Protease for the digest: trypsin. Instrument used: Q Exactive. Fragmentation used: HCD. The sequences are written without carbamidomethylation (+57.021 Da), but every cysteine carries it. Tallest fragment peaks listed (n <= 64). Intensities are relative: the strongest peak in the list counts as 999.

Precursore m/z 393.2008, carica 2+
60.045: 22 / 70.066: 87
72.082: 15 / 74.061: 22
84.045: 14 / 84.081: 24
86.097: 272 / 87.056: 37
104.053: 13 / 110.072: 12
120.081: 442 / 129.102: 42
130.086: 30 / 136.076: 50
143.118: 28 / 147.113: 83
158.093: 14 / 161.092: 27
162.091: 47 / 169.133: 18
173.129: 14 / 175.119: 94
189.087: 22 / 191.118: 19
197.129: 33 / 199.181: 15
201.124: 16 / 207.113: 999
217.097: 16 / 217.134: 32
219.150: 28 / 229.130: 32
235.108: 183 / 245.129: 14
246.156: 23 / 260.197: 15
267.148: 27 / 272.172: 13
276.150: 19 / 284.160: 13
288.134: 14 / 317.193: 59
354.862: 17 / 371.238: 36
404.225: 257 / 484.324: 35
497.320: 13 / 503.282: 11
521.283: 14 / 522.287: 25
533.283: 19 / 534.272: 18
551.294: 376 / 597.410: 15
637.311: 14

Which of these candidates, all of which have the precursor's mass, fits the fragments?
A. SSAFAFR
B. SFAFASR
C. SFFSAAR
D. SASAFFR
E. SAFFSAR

C - SFFSAAR. Compare the matched b and y ions: 1 for A, 4 for B, 7 for C, 1 for D and 2 for E.

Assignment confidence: 0.99
Assigned peaks:
* 60.045 = a1
* 120.081 = immonium F
* 158.093 = y1-17
* 175.119 = y1
* 207.113 = a2
* 217.097 = b2-18
* 229.130 = y2-17
* 235.108 = b2
* 246.156 = y2
* 267.148 = y5-18(2+)
* 276.150 = y5(2+)
* 317.193 = y3
* 404.225 = y4
* 533.283 = y5-18
* 534.272 = y5-17
* 551.294 = y5